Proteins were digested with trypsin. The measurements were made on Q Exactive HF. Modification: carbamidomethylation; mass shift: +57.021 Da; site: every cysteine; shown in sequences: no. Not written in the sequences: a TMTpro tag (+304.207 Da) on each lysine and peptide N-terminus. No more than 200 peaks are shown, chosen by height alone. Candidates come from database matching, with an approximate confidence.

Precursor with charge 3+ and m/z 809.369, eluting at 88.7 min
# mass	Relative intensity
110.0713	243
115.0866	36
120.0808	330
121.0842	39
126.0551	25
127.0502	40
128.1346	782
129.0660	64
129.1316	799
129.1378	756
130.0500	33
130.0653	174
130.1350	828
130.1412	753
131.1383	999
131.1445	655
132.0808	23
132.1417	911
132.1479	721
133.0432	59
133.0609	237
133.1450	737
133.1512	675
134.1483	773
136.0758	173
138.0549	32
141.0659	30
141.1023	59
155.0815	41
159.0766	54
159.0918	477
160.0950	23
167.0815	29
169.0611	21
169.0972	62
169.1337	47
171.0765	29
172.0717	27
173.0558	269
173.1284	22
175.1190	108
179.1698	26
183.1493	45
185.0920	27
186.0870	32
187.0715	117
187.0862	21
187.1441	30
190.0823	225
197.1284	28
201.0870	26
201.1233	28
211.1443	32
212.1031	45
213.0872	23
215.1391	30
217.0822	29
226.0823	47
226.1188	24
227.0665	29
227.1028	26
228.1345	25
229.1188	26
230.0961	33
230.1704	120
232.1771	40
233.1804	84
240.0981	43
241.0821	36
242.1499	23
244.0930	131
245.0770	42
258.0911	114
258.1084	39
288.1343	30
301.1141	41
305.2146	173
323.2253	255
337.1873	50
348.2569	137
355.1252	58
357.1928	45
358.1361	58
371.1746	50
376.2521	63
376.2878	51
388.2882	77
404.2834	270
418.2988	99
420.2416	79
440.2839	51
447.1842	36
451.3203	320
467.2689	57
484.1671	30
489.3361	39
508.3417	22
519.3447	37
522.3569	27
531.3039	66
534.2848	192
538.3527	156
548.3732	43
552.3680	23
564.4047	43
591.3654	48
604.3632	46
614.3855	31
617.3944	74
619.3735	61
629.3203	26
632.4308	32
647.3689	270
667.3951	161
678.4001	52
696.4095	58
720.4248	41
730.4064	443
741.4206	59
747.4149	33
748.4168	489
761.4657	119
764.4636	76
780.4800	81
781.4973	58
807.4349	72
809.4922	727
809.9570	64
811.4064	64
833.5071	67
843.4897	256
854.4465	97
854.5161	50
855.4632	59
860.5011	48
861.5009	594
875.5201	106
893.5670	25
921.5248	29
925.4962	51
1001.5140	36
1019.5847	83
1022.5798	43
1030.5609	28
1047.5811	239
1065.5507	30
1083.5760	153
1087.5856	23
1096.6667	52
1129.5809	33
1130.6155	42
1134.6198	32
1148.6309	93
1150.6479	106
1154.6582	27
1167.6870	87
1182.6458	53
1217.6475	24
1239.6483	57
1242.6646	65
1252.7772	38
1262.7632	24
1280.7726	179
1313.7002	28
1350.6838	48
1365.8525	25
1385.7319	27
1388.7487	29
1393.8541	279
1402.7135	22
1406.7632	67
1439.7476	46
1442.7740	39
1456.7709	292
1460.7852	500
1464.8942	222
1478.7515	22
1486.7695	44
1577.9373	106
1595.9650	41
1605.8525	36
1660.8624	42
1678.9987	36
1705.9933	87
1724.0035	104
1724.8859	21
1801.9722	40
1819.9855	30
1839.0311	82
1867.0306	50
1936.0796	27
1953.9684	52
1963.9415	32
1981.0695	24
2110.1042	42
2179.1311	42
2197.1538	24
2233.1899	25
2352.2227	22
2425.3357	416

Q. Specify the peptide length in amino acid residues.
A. Number of residues: 19.

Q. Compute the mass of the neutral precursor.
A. Mass (neutral) 2425.085 Da, computed as (m/z − 1.00728) × 3.

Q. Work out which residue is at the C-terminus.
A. Asparagine (N).

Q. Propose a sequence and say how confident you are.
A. DNLTLWTSDQQDEEAGEGN
How sure: 0.99

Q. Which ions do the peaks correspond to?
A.
mz,ion
131.1383,reporter ion
132.1417,reporter ion
130.1350,reporter ion
129.1316,reporter ion
128.1346,reporter ion
134.1483,reporter ion
129.1378,reporter ion
130.1412,reporter ion
133.1450,reporter ion
132.1479,reporter ion
133.1512,reporter ion
131.1445,reporter ion
861.5009,b5
748.4168,b4
159.0918,imm. W
730.4064,b4-H2O
647.3689,b3
173.0558,y2-NH3
843.4897,b5-H2O
1047.5811,b6
190.0823,y2
534.2848,b2
305.2146,intact tag
244.0930,internal-GEG
1148.6309,b7
1019.5847,a6
420.2416,b1
833.5071,a5
619.3735,a3
358.1361,y4-H2O
1350.6838,b9
226.0823,internal-GEG-H2O
240.0981,internal-EAG-H2O
1130.6155,b7-H2O
301.1141,y3-H2O
720.4248,a4
258.1084,internal-EAG
447.1842,y5
1030.5609,b6-NH3
172.0717,y2-H2O
1217.6475,b8-H2O
160.0950,imm. W+i
1478.7515,b10

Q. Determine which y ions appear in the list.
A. y2 and y5.

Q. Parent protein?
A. 14-3-3 protein eta (Ywhah, P68511), residues 228 to 246.

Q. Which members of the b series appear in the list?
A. b1, b2, b3, b4, b5, b6, b7, b9 and b10.

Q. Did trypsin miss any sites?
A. No.